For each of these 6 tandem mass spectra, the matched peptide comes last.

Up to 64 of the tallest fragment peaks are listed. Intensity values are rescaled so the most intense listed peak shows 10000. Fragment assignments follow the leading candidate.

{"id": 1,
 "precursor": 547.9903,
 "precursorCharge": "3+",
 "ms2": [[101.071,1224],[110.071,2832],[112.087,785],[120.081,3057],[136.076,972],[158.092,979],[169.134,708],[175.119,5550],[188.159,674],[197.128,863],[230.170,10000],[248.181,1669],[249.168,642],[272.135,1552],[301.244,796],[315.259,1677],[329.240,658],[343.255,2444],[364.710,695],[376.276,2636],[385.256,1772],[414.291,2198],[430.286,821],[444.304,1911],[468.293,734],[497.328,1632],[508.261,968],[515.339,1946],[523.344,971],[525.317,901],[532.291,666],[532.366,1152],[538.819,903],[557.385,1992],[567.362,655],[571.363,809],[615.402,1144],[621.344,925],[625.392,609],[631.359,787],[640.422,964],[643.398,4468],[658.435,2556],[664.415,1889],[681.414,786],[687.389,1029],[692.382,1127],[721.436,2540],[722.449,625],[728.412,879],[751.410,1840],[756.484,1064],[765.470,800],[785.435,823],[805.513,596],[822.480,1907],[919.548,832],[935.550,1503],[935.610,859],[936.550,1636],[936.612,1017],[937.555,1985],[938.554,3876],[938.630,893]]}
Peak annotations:
m/z 175.119: y1 +R
m/z 385.256: y3 +PI
m/z 532.291: y4 +M[+15.9949]
m/z 631.359: y5 +V
m/z 728.412: y6 +P
m/z 364.710: y6^2
m/z 785.435: y7 +G
m/z 343.255: b1 +[+229.1629]-L
m/z 414.291: b2 +A
m/z 515.339: b3 +T
m/z 643.398: b4 +Q
m/z 756.484: b5 +L
m/z 158.092: y1-NH3
m/z 468.293: y4-CH4SO
m/z 567.362: y5-CH4SO
m/z 664.415: y6-CH4SO
m/z 721.436: y7-CH4SO
m/z 822.480: y8-CH4SO
m/z 497.328: b3-H2O
m/z 625.392: b4-H2O
m/z 315.259: a1
m/z 615.402: a4
m/z 101.071: imm(Q)
m/z 112.087: imm(R-NH3)
m/z 230.170: whole tag
Putative IDs:
* [+229.1629]-LATQLTGPVM[+15.9949]PIR [0.99]

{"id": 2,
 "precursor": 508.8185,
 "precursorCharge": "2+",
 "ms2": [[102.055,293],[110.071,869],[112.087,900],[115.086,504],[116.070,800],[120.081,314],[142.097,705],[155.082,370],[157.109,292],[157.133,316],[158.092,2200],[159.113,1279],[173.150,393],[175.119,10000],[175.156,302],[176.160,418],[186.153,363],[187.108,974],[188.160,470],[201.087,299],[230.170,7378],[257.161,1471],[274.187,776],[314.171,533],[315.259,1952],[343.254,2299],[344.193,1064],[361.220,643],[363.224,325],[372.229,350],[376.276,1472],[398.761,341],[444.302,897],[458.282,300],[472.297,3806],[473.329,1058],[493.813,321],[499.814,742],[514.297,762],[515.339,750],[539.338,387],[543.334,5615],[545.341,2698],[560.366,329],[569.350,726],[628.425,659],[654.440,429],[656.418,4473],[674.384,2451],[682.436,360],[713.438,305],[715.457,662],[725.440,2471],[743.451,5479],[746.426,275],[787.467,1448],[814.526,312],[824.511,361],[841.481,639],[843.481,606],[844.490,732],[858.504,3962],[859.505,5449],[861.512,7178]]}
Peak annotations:
m/z 175.119: y1 +R
m/z 274.187: y2 +V
m/z 361.220: y3 +S
m/z 545.341: y5 +AL
m/z 674.384: y6 +E
m/z 343.254: b1 +[+229.1629]-L
m/z 472.297: b2 +E
m/z 543.334: b3 +A
m/z 656.418: b4 +L
m/z 743.451: b5 +S
m/z 157.109: y1-H2O
m/z 158.092: y1-NH3
m/z 257.161: y2-NH3
m/z 344.193: y3-NH3
m/z 725.440: b5-H2O
m/z 824.511: b6-H2O
m/z 315.259: a1
m/z 444.302: a2
m/z 515.339: a3
m/z 628.425: a4
m/z 715.457: a5
m/z 499.814: p-H2O^2
m/z 159.113: internal-SV-CO
m/z 187.108: internal-SV
m/z 201.087: internal-EA
m/z 314.171: internal-EAL
m/z 102.055: imm(E)
m/z 112.087: imm(R-NH3)
m/z 230.170: whole tag
Putative IDs:
* [+229.1629]-LEALSVR [0.99]

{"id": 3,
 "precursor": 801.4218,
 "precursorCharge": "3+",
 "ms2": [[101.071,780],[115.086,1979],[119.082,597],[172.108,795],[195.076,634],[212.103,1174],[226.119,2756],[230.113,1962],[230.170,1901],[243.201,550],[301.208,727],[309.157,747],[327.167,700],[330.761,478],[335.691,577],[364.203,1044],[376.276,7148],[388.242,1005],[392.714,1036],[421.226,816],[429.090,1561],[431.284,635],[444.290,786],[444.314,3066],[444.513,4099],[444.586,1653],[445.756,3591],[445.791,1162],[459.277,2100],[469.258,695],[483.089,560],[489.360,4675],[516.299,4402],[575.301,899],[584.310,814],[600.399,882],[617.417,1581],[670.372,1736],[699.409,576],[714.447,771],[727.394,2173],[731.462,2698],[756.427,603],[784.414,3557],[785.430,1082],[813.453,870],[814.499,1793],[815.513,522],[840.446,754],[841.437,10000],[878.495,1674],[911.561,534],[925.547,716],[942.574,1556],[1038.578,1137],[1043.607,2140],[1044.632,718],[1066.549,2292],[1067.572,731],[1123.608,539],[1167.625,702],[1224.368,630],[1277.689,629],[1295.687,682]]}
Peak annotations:
m/z 376.276: y1 +K[+229.1629]
m/z 489.360: y2 +L
m/z 617.417: y3 +Q
m/z 731.462: y4 +N
m/z 878.495: y5 +M[+15.9949]
m/z 301.208: b1 +[+229.1629]-A
m/z 388.242: b2 +S
m/z 459.277: b3 +A
m/z 516.299: b4 +G
m/z 670.372: b6 +PG
m/z 727.394: b7 +G
m/z 784.414: b8 +G
m/z 841.437: b9 +G
m/z 1066.549: b11 +PQ
m/z 814.499: y5-CH4SO
m/z 1043.607: y7-CH4SO
m/z 431.284: a3
m/z 212.103: internal-GPG
m/z 226.119: internal-PQ
m/z 230.113: internal-QT
m/z 309.157: internal-PQT-H2O
m/z 327.167: internal-PQT
m/z 101.071: imm(Q)
m/z 230.170: whole tag
Putative IDs:
* [+229.1629]-ASAGPGGGGPQTQTQM[+15.9949]NQLK[+229.1629] [0.99]
Protein: Probable ATP-dependent RNA helicase DDX6 (Ddx6, D3ZD73)
Protein positions: 27-46

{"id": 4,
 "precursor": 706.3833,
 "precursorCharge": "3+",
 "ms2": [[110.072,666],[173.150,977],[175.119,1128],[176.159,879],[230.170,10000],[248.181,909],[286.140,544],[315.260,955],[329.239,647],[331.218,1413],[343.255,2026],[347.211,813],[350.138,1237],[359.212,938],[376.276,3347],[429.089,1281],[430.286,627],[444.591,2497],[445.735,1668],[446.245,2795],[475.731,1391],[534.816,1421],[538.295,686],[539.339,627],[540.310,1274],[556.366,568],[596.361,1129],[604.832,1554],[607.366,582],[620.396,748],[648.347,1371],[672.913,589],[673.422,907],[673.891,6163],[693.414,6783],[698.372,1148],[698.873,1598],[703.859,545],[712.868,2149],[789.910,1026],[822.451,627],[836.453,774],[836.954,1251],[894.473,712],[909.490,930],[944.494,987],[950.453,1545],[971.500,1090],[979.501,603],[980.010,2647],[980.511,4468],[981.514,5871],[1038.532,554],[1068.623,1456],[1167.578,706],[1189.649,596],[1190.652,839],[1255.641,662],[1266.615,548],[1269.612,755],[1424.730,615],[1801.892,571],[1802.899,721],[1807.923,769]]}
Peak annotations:
m/z 376.276: y1 +K[+229.1629]
m/z 539.339: y2 +Y
m/z 596.361: y3 +G
m/z 693.414: y4 +P
m/z 347.211: y4^2
m/z 822.451: y5 +E
m/z 909.490: y6 +S
m/z 1038.532: y7 +E
m/z 1167.578: y8 +E
m/z 836.453: y10^2 +FK[+229.1629]
m/z 331.218: b1 +[+229.1629]-T
m/z 446.245: b2 +D
m/z 540.310: b5^2 +FK[+229.1629]E
m/z 604.832: b6^2 +E
m/z 648.347: b7^2 +S
m/z 1424.730: b8 +E
m/z 712.868: b8^2
m/z 789.910: b10^2 +PG
m/z 1190.652: b6-H2O
m/z 703.859: b8-H2O^2
m/z 230.170: whole tag
m/z 836.954: y10^2 iso1
Putative IDs:
* [+229.1629]-TDFK[+229.1629]EESEPGYK[+229.1629] [0.99]

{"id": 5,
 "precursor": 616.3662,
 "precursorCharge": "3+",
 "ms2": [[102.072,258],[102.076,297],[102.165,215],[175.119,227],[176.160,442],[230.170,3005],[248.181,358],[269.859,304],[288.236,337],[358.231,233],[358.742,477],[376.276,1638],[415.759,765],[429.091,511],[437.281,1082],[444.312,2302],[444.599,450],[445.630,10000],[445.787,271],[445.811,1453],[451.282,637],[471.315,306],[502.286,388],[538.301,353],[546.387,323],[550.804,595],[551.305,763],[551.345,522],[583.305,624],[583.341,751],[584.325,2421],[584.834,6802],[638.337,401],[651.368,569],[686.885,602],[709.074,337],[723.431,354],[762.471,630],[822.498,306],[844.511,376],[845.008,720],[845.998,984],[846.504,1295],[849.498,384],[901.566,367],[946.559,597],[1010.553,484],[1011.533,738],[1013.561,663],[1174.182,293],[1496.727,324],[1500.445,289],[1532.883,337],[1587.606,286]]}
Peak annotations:
m/z 376.276: y1 +K[+229.1629]
m/z 546.387: y3 +AV
m/z 762.471: y5 +SE
m/z 849.498: y6 +S
m/z 946.559: y7 +P
m/z 358.742: b2^2 +[+229.1629]-K[+229.1629]E
m/z 415.759: b3^2 +N
m/z 901.566: b4 +A
m/z 451.282: b4^2
m/z 651.368: b8^2
m/z 686.885: b9^2 +A
Putative IDs:
* [+229.1629]-K[+229.1629]ENAPSSEAVK[+229.1629] [0.90]
Protein: Crystallin beta-gamma domain containing 3 (Crybg3, M0RDY6)
Protein positions: 62-72

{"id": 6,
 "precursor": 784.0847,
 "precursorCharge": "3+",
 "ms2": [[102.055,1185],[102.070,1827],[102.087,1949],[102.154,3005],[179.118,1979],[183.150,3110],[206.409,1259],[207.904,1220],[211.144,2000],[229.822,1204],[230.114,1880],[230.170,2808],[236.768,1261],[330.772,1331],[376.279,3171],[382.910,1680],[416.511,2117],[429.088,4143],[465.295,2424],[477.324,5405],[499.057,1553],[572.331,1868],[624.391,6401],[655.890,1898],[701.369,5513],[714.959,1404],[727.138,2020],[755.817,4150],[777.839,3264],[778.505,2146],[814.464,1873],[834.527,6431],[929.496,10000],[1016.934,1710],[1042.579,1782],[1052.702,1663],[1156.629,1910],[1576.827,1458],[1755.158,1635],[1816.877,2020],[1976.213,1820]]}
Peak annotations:
m/z 376.279: y1 +K[+229.1629]
m/z 477.324: y2 +T
m/z 624.391: y3 +F
m/z 834.527: y5 +PL
m/z 572.331: b3 +[+229.1629]-DIN
m/z 701.369: b4 +E
m/z 814.464: b5 +I
m/z 929.496: b6 +D
m/z 1042.579: b7 +I
m/z 1156.629: b8 +N
m/z 102.055: imm(E)
m/z 230.170: whole tag
Putative IDs:
* [+229.1629]-DINEIDINMNDPLFTK[+229.1629] [0.99]
Protein: Neuroendocrine convertase 2 (Pcsk2, P28841)
Protein positions: 112-127

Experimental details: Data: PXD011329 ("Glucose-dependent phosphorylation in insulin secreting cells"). Sample source (organism): Rattus norvegicus. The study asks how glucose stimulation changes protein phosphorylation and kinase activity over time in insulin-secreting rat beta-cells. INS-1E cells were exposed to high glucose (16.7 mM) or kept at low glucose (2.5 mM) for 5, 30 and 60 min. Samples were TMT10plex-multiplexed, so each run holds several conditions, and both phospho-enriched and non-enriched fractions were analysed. Protein cleavage by trypsin. Instrument: LTQ Orbitrap Elite.